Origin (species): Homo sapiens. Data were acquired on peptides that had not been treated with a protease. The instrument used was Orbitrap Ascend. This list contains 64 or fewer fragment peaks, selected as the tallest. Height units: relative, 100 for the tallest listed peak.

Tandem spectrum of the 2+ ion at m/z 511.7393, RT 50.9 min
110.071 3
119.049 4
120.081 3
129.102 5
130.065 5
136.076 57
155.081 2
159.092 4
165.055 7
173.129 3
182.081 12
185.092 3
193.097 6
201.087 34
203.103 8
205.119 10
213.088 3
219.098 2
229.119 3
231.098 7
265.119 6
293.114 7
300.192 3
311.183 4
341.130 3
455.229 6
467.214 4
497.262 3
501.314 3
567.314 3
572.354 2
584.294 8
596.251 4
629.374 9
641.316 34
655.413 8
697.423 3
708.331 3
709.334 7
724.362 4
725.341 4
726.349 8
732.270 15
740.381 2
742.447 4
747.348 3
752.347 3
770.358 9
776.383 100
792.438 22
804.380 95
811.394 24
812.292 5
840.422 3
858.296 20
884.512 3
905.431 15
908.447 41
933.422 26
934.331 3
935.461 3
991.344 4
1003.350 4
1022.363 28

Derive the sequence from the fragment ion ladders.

From precursor m/z 511.7393 and charge 2+, the neutral mass comes to 1021.464 Da.

Stepping through the b ions from the N-terminus, beginning from a proton (1.007):
b2 155.081: +154.074 = a gap consistent with G + P
b3 311.183: +156.102 = R
b4 497.262: +186.079 = W
b5 584.294: +87.032 = S
b6 641.316: +57.022 = G
b7 804.380: +163.064 = Y
b8 933.422: +129.042 = E
Between the last b ion and the whole peptide (MH+ - H2O): 71.04 = A

Combined: [154.074]RWSGYEA. These steps give only the mass of each gap.

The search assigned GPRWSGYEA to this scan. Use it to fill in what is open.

GP weighs 154.074, for the gap of 154.074.
Whole peptide: calculated 1021.462 Da, measured 1021.464.

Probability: 99%
Marked peaks: 776.383 a7, 804.380 b7, 136.076 imm. Y, 641.316 b6, 201.087 y2-H2O, 933.422 b8, 905.431 a8, 584.294 b5, 159.092 imm. W, 311.183 b3, 467.214 b8++, 497.262 b4, 219.098 y2, 155.081 b2